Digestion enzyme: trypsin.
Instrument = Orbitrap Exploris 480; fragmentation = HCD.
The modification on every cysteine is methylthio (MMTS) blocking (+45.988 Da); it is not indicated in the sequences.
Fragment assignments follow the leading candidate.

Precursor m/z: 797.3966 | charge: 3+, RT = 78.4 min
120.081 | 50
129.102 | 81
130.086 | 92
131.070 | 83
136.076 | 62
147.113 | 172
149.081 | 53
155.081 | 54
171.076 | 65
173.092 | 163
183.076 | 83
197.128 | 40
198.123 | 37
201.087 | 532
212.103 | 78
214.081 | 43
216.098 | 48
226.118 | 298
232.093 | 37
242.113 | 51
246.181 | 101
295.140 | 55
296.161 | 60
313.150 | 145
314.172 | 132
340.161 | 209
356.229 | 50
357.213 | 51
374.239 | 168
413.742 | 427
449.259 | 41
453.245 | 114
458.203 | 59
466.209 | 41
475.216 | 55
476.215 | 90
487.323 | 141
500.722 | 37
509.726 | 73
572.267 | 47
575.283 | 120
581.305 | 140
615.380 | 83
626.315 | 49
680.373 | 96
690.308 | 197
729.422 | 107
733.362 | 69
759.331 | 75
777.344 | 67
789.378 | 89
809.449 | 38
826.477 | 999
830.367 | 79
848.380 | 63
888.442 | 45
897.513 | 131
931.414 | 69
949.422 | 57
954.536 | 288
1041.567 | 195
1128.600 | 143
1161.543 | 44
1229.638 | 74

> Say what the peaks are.
147.113 -> y1 +K, 246.181 -> y2 +V, 374.239 -> y3 +Q, 487.323 -> y4 +I, 615.380 -> y5 +Q, 729.422 -> y6 +N, 826.477 -> y7 +P, 413.742 -> y7++, 897.513 -> y8 +A, 449.259 -> y8++, 954.536 -> y9 +G, 1041.567 -> y10 +S, 1128.600 -> y11 +S, 1229.638 -> y12 +T, 201.087 -> b2 +EA, 314.172 -> b3 +L, 626.315 -> b6 +PQS, 789.378 -> b7 +Y, 888.442 -> b8 +V, 1161.543 -> b11 +DSA, 129.102 -> y1-H2O, 130.086 -> y1-NH3, 356.229 -> y3-H2O, 357.213 -> y3-NH3, 809.449 -> y7-NH3, 183.076 -> b2-H2O, 296.161 -> b3-H2O, 173.092 -> a2, 198.123 -> internal PQ-CO, 212.103 -> internal PN, 214.081 -> internal SSG-H2O, 216.098 -> internal QS, 226.118 -> internal PQ, 232.093 -> internal SSG, 295.140 -> internal PQS-H2O, 313.150 -> internal PQS, 340.161 -> internal PNQ, 453.245 -> internal PNQI, 476.215 -> internal PQSY, 575.283 -> internal PQSYV, 581.305 -> internal PNQIQ, 680.373 -> internal PNQIQV, 690.308 -> internal PQSYVD, 136.076 -> imm Y

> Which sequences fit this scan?
EALPQSYVDSATSSGAPNQIQVK
Posterior probability: 0.99
Close rivals: none close

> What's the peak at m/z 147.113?
That's y1 at m/z 147.113, in other words the last residue (K), charge 1+.